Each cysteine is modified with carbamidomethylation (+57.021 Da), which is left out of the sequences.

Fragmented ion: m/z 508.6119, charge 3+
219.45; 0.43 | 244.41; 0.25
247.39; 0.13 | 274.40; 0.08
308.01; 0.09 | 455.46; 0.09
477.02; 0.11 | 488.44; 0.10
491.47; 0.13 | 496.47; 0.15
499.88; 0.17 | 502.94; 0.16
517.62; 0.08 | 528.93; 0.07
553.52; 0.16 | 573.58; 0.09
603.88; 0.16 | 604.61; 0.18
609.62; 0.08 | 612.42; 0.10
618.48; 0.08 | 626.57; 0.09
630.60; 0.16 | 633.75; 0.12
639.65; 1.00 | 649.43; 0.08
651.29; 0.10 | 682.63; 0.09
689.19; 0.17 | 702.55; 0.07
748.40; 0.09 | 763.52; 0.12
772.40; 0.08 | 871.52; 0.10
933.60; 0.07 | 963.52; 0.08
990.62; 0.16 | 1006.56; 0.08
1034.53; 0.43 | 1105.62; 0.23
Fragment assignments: [(488.44, "y4-H2O"), (502.94, "precursor-H2O(3+)"), (553.52, "y10(2+)"), (603.88, "y11(2+)"), (630.60, "y12-H2O(2+)"), (639.65, "y12(2+)"), (689.19, "y13(2+)"), (763.52, "y6"), (933.60, "y8"), (990.62, "y9"), (1105.62, "y10")]
Ranked matches: {"FVATDGGITRVYPK": "99%"}
Mods: none; Monoisotopic mass: 1522.8144 Da; Precursor error: -0.3 ppm; Explained intensity: 40%; Backbone bonds with an ion: 7 of 13; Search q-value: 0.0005; Protein's organism: Pogona vitticeps; Precursor neutral mass: 1522.814 Da; Residues whose order the peaks leave open: G7-I8, T9-K14

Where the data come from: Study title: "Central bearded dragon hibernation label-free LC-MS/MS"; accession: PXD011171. Sampled organism(s): Pogona vitticeps. The sample was digested using trypsin. MS/MS acquired on Orbitrap Fusion Lumos. Fragment tolerance: 0.5 m/z.